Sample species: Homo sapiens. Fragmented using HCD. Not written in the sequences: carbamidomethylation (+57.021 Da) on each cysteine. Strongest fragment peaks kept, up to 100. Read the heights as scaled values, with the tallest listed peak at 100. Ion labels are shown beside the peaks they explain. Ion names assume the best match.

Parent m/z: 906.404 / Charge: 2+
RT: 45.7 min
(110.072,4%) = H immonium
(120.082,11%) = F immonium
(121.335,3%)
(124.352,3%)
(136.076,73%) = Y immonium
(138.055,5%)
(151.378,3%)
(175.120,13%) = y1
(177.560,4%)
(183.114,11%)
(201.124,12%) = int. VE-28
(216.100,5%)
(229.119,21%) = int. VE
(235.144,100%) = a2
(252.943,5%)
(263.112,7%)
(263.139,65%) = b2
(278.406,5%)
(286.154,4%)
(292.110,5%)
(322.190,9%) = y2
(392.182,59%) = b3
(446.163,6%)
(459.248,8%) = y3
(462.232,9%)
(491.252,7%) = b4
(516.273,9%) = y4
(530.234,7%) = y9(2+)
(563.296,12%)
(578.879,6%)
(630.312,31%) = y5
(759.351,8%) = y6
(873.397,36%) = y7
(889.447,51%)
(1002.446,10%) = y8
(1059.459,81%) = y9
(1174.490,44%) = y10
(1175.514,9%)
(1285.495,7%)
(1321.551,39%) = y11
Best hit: YVEVFDGENENGHFR
Estimated confidence: secure
Modified residues: none | Molecular formula: C80H110N22O27 | Theoretical neutral mass: 1810.7911 Da | Intensity explained: 80% | Neutral mass: 1810.793 Da | Order not shown by the fragments: Y1-V2